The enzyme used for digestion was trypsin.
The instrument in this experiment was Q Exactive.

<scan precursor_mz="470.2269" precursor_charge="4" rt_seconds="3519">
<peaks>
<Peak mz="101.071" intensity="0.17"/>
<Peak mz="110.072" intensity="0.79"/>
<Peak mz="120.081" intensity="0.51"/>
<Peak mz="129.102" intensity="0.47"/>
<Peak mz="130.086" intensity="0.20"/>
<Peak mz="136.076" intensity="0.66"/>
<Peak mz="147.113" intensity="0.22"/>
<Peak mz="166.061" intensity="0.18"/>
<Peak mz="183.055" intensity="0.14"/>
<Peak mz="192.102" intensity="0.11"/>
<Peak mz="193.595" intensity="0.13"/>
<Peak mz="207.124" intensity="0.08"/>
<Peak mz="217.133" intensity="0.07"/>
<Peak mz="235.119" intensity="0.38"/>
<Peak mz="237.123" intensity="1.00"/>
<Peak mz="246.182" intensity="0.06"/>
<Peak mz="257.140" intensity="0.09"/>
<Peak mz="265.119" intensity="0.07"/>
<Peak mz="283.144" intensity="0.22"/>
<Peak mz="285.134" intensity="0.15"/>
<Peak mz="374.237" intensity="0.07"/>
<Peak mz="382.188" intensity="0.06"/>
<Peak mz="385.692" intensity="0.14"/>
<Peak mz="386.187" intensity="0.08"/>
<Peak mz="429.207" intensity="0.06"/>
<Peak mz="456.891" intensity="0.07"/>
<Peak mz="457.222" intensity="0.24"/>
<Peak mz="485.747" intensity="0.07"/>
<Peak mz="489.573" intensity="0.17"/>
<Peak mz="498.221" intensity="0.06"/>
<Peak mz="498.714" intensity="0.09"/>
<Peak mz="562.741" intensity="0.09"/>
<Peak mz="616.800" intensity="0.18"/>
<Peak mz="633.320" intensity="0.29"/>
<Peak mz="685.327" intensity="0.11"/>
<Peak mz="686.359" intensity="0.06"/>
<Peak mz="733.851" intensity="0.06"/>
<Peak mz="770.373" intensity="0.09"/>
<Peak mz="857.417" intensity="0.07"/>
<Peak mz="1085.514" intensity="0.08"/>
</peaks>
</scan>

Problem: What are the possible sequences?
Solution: {"TYFPHFN[Deamidated]LSHGSDQVK": 0.98}

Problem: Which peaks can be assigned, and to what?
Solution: 147.113 -> y1 | 246.182 -> y2 | 374.237 -> y3 | 633.320 -> y6 | 770.373 -> y7 | 385.692 -> y7^2+ | 857.417 -> y8 | 429.207 -> y8^2+ | 485.747 -> y9^2+ | 1085.514 -> y10 | 616.800 -> y11^2+ | 685.327 -> y12^2+ | 457.222 -> y12^3+ | 733.851 -> y13^2+ | 489.573 -> y13^3+ | 265.119 -> b2 | 129.102 -> y1-18 | 130.086 -> y1-17 | 237.123 -> a2 | 207.124 -> int(PH-28) | 235.119 -> int(PH) | 257.140 -> int(HF-28) | 285.134 -> int(HF) | 382.188 -> int(FPH) | 101.071 -> immonium Q | 110.072 -> immonium H | 120.081 -> immonium F | 136.076 -> immonium Y